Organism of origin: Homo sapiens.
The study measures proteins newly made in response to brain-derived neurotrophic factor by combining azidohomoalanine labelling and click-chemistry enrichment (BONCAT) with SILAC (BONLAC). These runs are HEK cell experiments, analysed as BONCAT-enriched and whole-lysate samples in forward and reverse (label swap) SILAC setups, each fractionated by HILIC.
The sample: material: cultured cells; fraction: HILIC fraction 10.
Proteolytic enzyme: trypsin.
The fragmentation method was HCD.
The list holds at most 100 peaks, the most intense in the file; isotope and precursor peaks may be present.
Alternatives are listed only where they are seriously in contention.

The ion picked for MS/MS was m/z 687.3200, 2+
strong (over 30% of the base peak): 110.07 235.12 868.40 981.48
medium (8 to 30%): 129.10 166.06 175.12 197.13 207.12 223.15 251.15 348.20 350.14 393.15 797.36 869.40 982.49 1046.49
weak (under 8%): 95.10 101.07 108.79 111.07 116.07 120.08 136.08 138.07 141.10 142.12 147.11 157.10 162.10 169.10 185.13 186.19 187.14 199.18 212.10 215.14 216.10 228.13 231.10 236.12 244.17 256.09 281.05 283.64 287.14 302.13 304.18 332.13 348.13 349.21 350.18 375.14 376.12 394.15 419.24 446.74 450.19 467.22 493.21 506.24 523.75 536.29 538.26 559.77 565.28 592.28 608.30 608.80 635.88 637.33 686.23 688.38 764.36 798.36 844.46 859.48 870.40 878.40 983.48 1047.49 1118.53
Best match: [+43.0058]-DPHLAC[+57.0215]VAYER - firm, 99%
Modifications: carbamylation on the N-terminus and carbamidomethylation on C6 | Chemical formula: C58H88N18O19S | Monoisotopic mass: 1372.6194 Da | Matched intensity: 75% | Cleavages seen: 9 of 10
Explained peaks:
- 110.07: Imm-H
- 111.07: Imm-H 13C
- 136.08: Imm-Y
- 175.12: y1
- 185.13: int(LA)
- 207.12: int(PH-CO)
- 223.15: int(HL-CO)
- 235.12: int(PH)
- 236.12: int(PH) 13C
- 251.15: int(HL)
- 256.09: b2
- 287.14: y2-NH3
- 348.20: int(PHL)
- 349.21: int(PHL) 13C
- 375.14: b3-H2O
- 393.15: b3
- 394.15: b3 13C
- 419.24: int(PHLA)
- 467.22: y3
- 506.24: b4
- 538.26: y4
- 559.77: y9++
- 608.30: y10++
- 608.80: y10++ 13C
- 637.33: y5
- 797.36: y6
- 798.36: y6 13C
- 868.40: y7
- 869.40: y7 13C
- 870.40: y7 13C2
- 981.48: y8
- 982.49: y8 13C
- 1118.53: y9